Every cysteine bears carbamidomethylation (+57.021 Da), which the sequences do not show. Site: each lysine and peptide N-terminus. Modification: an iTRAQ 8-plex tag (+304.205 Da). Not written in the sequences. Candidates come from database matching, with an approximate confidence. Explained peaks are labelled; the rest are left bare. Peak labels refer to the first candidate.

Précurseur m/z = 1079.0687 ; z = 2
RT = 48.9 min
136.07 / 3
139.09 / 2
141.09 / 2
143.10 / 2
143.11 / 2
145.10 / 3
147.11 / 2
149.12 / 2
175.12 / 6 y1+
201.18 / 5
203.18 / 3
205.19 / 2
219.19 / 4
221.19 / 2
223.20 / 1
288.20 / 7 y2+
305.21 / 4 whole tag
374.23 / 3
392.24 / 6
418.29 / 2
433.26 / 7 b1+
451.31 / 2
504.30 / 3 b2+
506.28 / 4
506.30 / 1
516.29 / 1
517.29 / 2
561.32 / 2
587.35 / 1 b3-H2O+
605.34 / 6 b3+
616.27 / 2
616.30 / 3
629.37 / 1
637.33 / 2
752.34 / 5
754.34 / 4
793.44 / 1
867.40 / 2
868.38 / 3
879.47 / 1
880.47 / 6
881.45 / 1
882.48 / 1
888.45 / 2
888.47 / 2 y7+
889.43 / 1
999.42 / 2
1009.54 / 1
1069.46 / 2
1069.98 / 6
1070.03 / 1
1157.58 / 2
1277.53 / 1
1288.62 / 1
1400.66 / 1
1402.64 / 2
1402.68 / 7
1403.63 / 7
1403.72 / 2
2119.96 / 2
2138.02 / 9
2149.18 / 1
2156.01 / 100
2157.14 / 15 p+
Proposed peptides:
1) QATPPIELDAVWEDIR (0.90)
PTMs: only the fixed ones | Formula: C90[13C]7H153N24[15N]O30 | Error: -8.9 ppm | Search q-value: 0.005 | Protein match: Pre-mRNA processing factor 40 homolog A (PRPF40A, A0ABI7XY61) | Location: 797-812 | Organism: Felis catus | Measured neutral mass: 2156.123 Da | Stretches of unproven order: P4-D9, A10-D14

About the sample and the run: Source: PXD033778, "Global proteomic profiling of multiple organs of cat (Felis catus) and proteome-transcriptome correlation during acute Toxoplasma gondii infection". organism=Felis catus. The sample: time: 7 days post-infection. The digest was prepared with trypsin. Spectrometer: TripleTOF 5600.